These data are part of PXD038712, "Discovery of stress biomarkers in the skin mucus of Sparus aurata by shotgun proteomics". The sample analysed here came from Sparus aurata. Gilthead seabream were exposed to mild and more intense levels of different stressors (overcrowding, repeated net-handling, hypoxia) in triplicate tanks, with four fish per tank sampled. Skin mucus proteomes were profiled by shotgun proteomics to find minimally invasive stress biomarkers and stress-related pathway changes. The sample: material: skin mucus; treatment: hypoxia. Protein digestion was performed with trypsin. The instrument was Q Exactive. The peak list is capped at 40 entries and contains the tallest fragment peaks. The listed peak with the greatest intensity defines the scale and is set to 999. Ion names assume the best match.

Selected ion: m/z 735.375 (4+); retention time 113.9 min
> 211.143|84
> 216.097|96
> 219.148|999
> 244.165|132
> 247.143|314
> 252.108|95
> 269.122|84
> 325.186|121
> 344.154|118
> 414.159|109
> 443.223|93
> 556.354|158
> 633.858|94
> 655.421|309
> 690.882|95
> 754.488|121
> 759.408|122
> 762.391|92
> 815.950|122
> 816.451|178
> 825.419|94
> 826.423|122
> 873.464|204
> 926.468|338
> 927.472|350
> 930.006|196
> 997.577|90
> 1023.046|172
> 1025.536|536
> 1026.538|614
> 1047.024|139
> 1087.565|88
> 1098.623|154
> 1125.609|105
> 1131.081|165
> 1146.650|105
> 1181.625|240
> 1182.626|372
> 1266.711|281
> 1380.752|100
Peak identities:
y2+ +PK	244.165
y5+ +GRV	556.354
y6+ +V	655.421
y6+++	219.148
y7+ +V	754.488
y9+ +NE	997.577
y10+ +T	1098.623
y12+ +PA	1266.711
y12++	633.858
y13+ +N	1380.752
y13++	690.882
y14++ +H	759.408
y15++ +I	815.950
y16++ +D	873.464
y17++ +L	930.006
y18++ +W	1023.046
y19++ +E	1087.565
y20++ +S	1131.081
b2+ +FV	247.143
int. NT	216.097
int. HN	252.108
y15++ isotope	816.451
Likeliest peptide: FVESNTSEWLDIHNPATNEVVGRVPK [firm, 99%]
Formula: C130H200N36O42
Intensity explained: 54%
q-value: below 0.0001
From protein: Methylmalonate-semialdehyde/malonate-semialdehyde dehydrogenase [acylating], mitochondrial (ALDH6A1, A0A671YPH3)
Neutral mass: 2937.471 Da
Order not fixed by the main ion series: F1-V2, E3-T6, P15-A16, N18-E19, G22-V24, P25-K26